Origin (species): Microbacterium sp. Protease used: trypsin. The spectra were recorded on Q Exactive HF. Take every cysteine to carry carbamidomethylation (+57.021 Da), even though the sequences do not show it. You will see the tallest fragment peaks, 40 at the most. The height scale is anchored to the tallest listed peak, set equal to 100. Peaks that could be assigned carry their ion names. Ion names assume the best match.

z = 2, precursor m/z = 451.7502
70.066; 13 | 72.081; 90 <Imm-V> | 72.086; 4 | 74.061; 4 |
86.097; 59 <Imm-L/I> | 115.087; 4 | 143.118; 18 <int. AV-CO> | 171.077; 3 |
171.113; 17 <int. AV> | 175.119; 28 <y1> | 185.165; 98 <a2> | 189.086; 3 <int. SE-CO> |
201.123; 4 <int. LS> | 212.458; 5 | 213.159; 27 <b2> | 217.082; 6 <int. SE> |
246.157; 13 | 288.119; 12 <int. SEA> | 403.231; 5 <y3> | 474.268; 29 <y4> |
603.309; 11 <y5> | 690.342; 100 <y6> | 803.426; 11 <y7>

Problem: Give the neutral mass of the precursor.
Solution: The expression (m/z − 1.00728) × 2 evaluates to 901.486 Da.

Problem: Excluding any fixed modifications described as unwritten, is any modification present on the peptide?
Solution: None.

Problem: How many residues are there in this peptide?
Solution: The peptide is 8 residues long.

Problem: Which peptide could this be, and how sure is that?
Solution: VLSEAVER (99%)